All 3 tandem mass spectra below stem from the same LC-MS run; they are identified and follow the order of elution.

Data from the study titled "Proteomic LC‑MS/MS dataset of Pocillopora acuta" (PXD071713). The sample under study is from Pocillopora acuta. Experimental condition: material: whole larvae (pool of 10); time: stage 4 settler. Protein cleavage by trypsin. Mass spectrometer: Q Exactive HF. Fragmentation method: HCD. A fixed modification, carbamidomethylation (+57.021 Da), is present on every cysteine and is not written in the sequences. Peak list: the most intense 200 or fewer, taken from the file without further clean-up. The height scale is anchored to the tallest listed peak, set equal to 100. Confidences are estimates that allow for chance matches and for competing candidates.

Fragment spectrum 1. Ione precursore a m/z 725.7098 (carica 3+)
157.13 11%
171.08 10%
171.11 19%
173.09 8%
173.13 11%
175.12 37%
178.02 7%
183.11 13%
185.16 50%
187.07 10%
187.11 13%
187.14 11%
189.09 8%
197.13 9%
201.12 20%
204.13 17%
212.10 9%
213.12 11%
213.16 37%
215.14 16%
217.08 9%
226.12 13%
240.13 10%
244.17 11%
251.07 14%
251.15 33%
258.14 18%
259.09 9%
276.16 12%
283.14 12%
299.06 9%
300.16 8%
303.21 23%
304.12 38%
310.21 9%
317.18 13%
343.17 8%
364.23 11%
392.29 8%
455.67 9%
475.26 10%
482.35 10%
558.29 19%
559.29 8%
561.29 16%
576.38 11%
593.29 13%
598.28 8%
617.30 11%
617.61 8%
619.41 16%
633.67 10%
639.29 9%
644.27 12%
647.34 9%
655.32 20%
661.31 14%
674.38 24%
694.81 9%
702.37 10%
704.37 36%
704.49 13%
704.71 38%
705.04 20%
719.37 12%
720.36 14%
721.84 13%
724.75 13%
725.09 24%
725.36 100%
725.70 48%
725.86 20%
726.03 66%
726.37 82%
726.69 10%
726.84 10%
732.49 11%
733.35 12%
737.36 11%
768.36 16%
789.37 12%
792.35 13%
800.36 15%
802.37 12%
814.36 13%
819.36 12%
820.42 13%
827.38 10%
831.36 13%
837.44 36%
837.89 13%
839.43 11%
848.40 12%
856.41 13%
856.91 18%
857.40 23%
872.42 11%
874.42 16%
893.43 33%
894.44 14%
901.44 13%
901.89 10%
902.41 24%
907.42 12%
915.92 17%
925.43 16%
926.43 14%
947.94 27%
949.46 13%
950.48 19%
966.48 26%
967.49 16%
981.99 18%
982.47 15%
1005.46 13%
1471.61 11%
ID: VILHLKDDQM[Oxidation]EYLEEKR
Posterior probability: 99%
Precursor mass error: +1.6 ppm
Share of listed intensity explained: 28%
Bonds covered: 12 of 16
Measured neutral mass: 2174.108 Da
Order not shown by the fragments: V1-I2, D7-M10
Fragment ions: 175.12 is y1; 185.16 is a2; 213.16 is b2; 303.21 is y2; 364.23 is int(ILH); 561.29 is y4; 576.38 is b5; 674.38 is y5; 704.37 is precursor-CH4SO+++; 704.49 is b6; 725.70 is precursor+++; 768.36 is y12-CH4SO++; 800.36 is y12++; 820.42 is y6-NH3; 837.44 is y6; 848.40 is y13-NH3++; 856.91 is y13++; 872.42 is b14++; 893.43 is y14-CH4SO++; 925.43 is y14++; 949.46 is y7-NH3; 966.48 is y7; 967.49 is y7 13C; 981.99 is y15++; 1471.61 is y11

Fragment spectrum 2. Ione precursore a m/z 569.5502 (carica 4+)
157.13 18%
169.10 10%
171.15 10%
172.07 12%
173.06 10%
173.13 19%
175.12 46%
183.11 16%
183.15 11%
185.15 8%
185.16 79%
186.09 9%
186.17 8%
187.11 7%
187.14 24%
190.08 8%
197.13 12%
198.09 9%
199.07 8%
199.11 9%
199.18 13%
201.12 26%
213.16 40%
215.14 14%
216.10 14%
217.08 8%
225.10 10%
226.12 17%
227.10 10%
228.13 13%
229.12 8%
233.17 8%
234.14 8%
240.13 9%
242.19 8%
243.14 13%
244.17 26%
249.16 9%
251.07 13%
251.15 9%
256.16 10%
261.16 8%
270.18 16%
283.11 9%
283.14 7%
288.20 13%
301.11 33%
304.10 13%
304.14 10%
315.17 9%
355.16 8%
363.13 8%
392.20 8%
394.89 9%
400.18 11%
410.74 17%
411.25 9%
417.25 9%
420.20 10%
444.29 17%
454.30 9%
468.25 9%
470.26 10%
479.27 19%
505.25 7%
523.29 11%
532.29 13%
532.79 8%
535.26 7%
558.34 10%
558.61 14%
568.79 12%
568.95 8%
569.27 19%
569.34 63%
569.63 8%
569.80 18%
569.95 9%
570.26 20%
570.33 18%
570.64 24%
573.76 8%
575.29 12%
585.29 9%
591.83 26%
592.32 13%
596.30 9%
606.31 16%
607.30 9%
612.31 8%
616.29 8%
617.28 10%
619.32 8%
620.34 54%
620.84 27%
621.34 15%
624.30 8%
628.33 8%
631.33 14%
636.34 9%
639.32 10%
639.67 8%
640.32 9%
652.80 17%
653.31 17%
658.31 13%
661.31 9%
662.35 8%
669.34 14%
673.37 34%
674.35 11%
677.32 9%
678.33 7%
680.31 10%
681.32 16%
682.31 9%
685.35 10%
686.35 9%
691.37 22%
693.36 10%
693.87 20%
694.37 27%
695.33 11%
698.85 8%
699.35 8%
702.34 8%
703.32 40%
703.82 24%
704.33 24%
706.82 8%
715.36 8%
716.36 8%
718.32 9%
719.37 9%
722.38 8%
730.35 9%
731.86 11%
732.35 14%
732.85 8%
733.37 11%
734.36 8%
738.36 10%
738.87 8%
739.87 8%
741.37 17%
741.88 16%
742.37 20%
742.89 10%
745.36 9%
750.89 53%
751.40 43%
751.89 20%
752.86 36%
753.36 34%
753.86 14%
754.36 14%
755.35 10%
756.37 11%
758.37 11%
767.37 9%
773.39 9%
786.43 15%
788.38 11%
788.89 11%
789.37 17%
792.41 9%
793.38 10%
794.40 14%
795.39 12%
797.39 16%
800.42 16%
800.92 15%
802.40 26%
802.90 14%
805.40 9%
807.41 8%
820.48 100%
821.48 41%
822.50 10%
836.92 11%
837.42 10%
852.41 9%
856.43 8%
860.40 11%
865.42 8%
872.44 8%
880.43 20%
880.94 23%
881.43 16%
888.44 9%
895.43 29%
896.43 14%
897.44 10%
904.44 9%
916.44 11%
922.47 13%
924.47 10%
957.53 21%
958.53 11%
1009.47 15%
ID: LVTNM[Oxidation]TVNFGPQHPAAHGVLR
Posterior probability: 99%
Precursor mass error: +1.1 ppm
Share of listed intensity explained: 28%
Bonds covered: 13 of 20
Measured neutral mass: 2274.172 Da
Order not shown by the fragments: L1-V2, T3-N4, P11-Q12, P14-H17, G18-V19
Fragment ions: 175.12 is y1; 185.16 is a2; 186.17 is a2 13C; 213.16 is b2; 240.13 is int(PAA); 270.18 is int(GVL); 283.14 is int(GPQ); 288.20 is y2; 315.17 is int(VTN); 363.13 is int(TNM[Oxidation]); 394.89 is y11+++; 410.74 is y8++; 411.25 is y8++ 13C; 420.20 is int(GPQH); 444.29 is y4; 479.27 is y9++; 575.29 is b5; 591.83 is y11++; 620.34 is y12++; 620.84 is y12++ 13C; 621.34 is y12++ 13C2; 693.87 is y13++; 694.37 is y13++ 13C; 750.89 is y14++; 751.40 is y14++ 13C; 758.37 is b7-NH3; 800.42 is y15++; 800.92 is y15++ 13C; 820.48 is y8; 821.48 is y8 13C; 924.47 is y17++; 957.53 is y9; 958.53 is y9 13C

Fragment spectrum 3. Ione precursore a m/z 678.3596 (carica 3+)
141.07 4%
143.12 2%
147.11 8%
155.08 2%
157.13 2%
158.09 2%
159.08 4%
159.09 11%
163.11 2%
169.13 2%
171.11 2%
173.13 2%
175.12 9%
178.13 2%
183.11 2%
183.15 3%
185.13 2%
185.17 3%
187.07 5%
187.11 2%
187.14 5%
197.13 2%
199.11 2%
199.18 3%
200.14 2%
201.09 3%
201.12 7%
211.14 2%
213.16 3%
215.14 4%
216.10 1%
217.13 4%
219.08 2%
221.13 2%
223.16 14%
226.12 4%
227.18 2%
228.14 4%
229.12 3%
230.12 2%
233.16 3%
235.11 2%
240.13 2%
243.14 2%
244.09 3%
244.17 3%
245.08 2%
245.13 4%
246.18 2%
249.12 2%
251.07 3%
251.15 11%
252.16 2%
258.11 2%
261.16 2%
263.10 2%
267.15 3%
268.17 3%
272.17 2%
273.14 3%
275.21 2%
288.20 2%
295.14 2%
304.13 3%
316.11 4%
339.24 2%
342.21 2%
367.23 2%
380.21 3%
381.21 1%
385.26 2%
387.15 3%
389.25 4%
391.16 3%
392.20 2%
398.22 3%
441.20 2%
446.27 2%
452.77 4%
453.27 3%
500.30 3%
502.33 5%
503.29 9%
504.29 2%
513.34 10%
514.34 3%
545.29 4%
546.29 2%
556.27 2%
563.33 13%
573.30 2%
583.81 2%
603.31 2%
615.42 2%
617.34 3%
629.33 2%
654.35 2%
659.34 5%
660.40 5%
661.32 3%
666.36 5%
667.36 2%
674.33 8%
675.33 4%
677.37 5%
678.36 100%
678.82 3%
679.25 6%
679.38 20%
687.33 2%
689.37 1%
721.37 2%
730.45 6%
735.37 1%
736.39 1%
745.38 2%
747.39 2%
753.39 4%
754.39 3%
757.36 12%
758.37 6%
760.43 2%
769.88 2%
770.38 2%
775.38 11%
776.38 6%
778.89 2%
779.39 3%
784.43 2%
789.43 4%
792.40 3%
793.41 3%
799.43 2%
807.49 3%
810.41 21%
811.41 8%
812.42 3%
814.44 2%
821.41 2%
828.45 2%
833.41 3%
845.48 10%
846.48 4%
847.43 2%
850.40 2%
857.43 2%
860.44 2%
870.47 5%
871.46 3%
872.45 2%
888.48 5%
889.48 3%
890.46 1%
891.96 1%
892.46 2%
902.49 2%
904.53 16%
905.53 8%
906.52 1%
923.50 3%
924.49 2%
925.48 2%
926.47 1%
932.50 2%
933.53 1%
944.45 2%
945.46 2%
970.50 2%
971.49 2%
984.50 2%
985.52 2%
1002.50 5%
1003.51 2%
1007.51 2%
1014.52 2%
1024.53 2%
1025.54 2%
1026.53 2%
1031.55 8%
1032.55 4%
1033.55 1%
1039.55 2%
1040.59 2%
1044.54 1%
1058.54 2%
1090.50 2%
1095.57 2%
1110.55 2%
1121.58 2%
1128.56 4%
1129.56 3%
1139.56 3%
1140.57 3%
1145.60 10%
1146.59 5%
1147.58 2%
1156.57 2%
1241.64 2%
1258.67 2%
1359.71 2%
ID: HIFFETINWDDILNKK
Posterior probability: 90%
Precursor mass error: +7.4 ppm
Share of listed intensity explained: 38%
Bonds covered: 14 of 15
Measured neutral mass: 2032.057 Da
Order not shown by the fragments: H1-I2
Fragment ions: 147.11 is y1; 159.09 is imm. W; 223.16 is a2; 251.15 is b2; 252.16 is b2 13C; 275.21 is y2; 380.21 is b3-H2O; 381.21 is b3-H2O 13C; 389.25 is y3; 398.22 is b3; 502.33 is y4; 545.29 is b4; 573.30 is y9++; 615.42 is y5; 674.33 is b5; 675.33 is b5 13C; 678.36 is precursor+++; 730.45 is y6; 736.39 is y12-NH3++; 747.39 is a6; 757.36 is b6-H2O; 758.37 is b6-H2O 13C; 775.38 is b6; 776.38 is b6 13C; 828.45 is y7-NH3; 845.48 is y7; 846.48 is y7 13C; 870.47 is b7-H2O; 891.96 is y14++; 892.46 is y14++ 13C; 984.50 is b8-H2O; 1002.50 is b8; 1003.51 is b8 13C; 1014.52 is y8-NH3; 1031.55 is y8; 1032.55 is y8 13C; 1033.55 is y8 13C2; 1128.56 is y9-NH3; 1129.56 is y9-NH3 13C; 1145.60 is y9; 1241.64 is y10-NH3; 1258.67 is y10; 1359.71 is y11